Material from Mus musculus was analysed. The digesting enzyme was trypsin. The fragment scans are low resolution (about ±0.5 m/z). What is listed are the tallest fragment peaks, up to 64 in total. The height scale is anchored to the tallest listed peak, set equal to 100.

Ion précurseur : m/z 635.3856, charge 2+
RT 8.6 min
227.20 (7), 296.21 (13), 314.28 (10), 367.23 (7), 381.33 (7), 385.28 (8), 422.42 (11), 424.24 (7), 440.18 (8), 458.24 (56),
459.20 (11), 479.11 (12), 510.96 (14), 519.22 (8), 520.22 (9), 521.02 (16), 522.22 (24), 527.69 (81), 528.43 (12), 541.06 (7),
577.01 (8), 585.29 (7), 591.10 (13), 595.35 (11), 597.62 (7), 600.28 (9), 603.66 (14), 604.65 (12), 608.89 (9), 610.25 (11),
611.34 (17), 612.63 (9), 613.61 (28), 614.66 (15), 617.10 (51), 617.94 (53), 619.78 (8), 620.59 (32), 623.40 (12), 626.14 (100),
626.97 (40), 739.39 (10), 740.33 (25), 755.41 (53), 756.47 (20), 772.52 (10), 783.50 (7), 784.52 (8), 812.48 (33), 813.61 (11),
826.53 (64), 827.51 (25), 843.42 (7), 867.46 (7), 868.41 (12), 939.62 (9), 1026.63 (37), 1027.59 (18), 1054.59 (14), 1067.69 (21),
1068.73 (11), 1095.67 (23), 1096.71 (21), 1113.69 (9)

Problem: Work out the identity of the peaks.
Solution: y4+ (458.24) | y7+ (772.52) | y8+ (843.42) | y8++ (422.42) | y9++ (479.11) | y10++ (522.22) | b2+ (227.20) | b3+ (314.28) | b8+ (812.48) | b11+ (1095.67) | y4-H2O+ (440.18) | y9-NH3+ (939.62) | b3-H2O+ (296.21) | parent-H2O++ (626.14) | y4+ iso1 (459.20) | b8+ iso1 (813.61)

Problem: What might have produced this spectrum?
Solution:
- LLSIAGTRPSVR, confident, 99%

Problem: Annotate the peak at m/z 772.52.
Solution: The signal at m/z 772.52 is annotated y7+: the last 7 residues (GTRPSVR), charge 1+.